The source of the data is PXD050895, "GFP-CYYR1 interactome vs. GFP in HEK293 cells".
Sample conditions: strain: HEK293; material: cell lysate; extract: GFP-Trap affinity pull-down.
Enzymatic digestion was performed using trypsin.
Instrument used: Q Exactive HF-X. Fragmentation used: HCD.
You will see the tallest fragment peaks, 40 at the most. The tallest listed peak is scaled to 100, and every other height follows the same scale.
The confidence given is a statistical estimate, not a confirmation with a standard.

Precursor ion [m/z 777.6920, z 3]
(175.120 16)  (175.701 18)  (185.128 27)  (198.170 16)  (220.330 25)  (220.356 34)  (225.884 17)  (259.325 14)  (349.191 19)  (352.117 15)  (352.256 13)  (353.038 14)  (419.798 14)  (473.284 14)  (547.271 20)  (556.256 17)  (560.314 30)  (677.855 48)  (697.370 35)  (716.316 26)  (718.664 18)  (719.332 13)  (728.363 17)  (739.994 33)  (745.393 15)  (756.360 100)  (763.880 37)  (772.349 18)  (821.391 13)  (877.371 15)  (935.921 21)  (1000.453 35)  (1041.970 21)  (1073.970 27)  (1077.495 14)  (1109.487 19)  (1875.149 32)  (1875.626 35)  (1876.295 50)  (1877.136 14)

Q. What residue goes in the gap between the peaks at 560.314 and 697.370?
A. A gap of 137.056 fits histidine (H), residue mass 137.059.

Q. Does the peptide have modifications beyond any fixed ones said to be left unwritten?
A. Yes. On the peptide: oxidation on M3.

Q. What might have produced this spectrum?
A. IAM(ox)ENDDGRTEEEKHSAVQR - near certain

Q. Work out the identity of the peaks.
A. [(175.120, "y1+"), (185.128, "b2+"), (349.191, "y6++"), (473.284, "y4+"), (560.314, "y5+"), (697.370, "y6+"), (716.316, "y18+++"), (739.994, "y19+++"), (756.360, "prec-CH4SO+++"), (763.880, "y13++"), (821.391, "y14++"), (877.371, "b15-H2O++"), (935.921, "y16++"), (1000.453, "y17++"), (1041.970, "y18-CH4SO++"), (1073.970, "y18++"), (1077.495, "y19-CH4SO++"), (1109.487, "y19++")]